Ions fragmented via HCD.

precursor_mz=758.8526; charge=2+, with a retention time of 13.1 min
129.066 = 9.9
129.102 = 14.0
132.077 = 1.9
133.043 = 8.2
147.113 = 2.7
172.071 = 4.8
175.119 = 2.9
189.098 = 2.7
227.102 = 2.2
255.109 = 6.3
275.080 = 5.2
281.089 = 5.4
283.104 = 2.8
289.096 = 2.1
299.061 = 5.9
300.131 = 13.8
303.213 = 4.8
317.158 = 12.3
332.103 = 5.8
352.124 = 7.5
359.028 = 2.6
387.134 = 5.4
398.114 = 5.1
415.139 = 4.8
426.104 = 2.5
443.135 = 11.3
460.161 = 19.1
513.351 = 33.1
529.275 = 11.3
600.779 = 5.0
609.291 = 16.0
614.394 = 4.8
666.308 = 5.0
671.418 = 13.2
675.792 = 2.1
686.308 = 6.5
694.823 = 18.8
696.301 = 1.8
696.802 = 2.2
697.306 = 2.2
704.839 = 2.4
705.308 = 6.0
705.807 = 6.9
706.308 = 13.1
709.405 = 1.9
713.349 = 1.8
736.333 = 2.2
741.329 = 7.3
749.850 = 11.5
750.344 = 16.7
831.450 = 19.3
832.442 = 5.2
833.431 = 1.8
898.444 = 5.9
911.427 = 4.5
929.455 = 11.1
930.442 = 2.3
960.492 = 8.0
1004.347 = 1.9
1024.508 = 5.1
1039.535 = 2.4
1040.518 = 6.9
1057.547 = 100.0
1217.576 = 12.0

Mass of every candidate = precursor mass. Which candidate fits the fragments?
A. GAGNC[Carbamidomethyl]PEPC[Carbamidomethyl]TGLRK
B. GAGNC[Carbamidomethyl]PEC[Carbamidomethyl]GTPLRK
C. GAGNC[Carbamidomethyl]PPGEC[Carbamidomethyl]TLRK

Result: B, GAGNC[Carbamidomethyl]PEC[Carbamidomethyl]GTPLRK. The b and y ion matches total 13 for A, 17 for B and 12 for C.

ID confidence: 99%
Assigned peaks:
  147.113 y1
  303.213 y2
  513.351 y4
  614.394 y5
  671.418 y6
  831.450 y7
  960.492 y8
  1057.547 y9
  529.275 y9^2
  1217.576 y10
  609.291 y10^2
  666.308 y11^2
  694.823 y12^2
  129.066 b2
  300.131 b4
  460.161 b5
  1004.347 b10
  129.102 y1-H2O
  1039.535 y9-H2O
  1040.518 y9-NH3
  600.779 y10-NH3^2
  686.308 y12-NH3^2
  283.104 b4-NH3
  443.135 b5-NH3
  749.850 precursor-H2O^2
  750.344 precursor-NH3^2
  172.071 internal GN
  227.102 internal PE
  275.080 internal NC[Carbamidomethyl]
  332.103 internal GNC[Carbamidomethyl]
  387.134 internal C[Carbamidomethyl]PE
  133.043 immonium C(cam)